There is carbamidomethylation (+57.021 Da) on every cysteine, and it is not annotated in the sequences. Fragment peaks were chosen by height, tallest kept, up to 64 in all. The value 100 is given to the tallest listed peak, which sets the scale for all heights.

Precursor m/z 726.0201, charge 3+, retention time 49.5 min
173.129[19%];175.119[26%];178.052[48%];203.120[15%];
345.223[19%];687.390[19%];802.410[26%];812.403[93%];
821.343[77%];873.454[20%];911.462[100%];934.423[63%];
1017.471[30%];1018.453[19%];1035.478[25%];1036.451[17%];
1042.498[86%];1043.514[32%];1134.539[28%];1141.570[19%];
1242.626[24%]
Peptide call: M(+31.99)RPSTDTITVMVENSHGLR (30%)
Ions assigned:
- 175.12: y1
- 345.22: y3
- 812.40: y7
- 821.34: b7
- 911.46: y8
- 934.42: b8
- 1017.47: b9-H2O
- 1018.45: b9-NH3
- 1035.48: b9
- 1042.50: y9
- 1134.54: b10
- 1141.57: y10
- 1242.63: y11

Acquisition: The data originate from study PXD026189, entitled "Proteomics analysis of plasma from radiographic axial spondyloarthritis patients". Source organism: Homo sapiens. Sample conditions: material: depleted plasma; time: baseline; treatment: none (pre-treatment); clinical group: axial spondyloarthritis, non-responder. The protease here was trypsin. The experiment used Q Exactive HF as its mass spectrometer.